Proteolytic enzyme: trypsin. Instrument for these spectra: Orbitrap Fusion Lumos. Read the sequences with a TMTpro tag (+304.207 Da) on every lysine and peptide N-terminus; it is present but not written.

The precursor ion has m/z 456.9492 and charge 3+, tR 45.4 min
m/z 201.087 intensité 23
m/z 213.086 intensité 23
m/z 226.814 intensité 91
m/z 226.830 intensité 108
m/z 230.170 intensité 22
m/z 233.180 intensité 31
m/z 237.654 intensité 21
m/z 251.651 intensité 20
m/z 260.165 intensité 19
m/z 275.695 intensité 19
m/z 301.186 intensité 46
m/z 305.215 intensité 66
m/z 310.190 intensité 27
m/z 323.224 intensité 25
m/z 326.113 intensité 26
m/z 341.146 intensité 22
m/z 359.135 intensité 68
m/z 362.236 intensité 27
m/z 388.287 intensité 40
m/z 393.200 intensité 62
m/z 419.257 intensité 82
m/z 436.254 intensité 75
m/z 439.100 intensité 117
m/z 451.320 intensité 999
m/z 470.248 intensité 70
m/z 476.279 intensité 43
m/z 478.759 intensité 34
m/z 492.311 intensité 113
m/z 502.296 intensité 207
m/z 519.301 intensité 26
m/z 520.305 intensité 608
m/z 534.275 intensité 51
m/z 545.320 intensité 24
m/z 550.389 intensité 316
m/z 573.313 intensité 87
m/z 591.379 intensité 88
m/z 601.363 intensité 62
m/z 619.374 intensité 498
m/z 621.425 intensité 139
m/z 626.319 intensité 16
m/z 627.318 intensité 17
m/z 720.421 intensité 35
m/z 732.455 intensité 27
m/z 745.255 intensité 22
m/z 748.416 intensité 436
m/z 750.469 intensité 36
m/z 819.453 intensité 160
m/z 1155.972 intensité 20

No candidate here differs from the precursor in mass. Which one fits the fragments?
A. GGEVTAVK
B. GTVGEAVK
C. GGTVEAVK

Answer: C

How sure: 99%
Interpreted peaks: 451.32 is y1; 550.39 is y2; 275.70 is y2 2+; 621.43 is y3; 750.47 is y4; 362.24 is b1; 419.26 is b2; 520.31 is b3; 619.37 is b4; 748.42 is b5; 819.45 is b6; 732.46 is y4-H2O; 502.30 is b3-H2O; 601.36 is b4-H2O; 492.31 is a3; 591.38 is a4; 720.42 is a5; 201.09 is int EA; 305.22 is whole tag